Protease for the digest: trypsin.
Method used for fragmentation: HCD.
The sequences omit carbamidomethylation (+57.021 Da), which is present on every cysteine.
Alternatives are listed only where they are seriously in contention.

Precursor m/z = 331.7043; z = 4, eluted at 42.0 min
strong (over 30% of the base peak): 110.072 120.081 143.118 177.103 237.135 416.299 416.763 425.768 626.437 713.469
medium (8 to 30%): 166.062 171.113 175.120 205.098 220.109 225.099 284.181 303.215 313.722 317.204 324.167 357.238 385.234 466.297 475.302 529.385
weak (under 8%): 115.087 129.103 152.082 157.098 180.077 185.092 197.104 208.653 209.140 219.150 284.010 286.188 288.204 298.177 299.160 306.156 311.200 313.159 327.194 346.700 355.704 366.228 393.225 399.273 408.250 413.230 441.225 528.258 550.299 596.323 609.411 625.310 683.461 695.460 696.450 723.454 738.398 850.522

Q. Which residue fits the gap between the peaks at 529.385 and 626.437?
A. Measured gap 97.052 versus residue mass 97.053: a match to proline (P).

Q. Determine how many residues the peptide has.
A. Peptide length = 12 residues.

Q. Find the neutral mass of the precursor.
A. It is 1322.788 Da, since (m/z − 1.00728) × 4 gives that value.

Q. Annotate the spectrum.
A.
* 110.072 = imm. H
* 120.081 = imm. F
* 143.118 = a2
* 157.098 = int SP-CO
* 171.113 = b2
* 175.120 = y1
* 177.103 = int GF-CO
* 185.092 = int SP
* 197.104 = int HS-CO
* 205.098 = int GF
* 208.653 = y3^2
* 209.140 = int VH-CO
* 225.099 = int HS
* 237.135 = int VH
* 284.181 = y7^3
* 286.188 = y2-NH3
* 298.177 = int SPL
* 303.215 = y2
* 306.156 = int VHS-H2O
* 313.722 = y5^2
* 317.204 = y8^3
* 324.167 = int VHS
* 357.238 = y6^2
* 366.228 = y9^3
* 385.234 = y10^3
* 399.273 = y3-NH3
* 416.299 = y3
* 416.763 = y7-H2O^2
* 425.768 = y7^2
* 441.225 = int GFVH
* 466.297 = y8-H2O^2
* 475.302 = y8^2
* 529.385 = y4
* 609.411 = y5-NH3
* 626.437 = y5
* 695.460 = y6-H2O
* 713.469 = y6
* 850.522 = y7

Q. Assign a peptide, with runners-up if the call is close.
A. GLGFVHSPLLKR (almost certain)

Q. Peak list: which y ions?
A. y1, y2, y3, y4, y5, y6, y7, y8, y9 and y10.

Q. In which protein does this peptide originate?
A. Arylsulfatase I (ARSI, Q5FYB1), residues 325 to 336.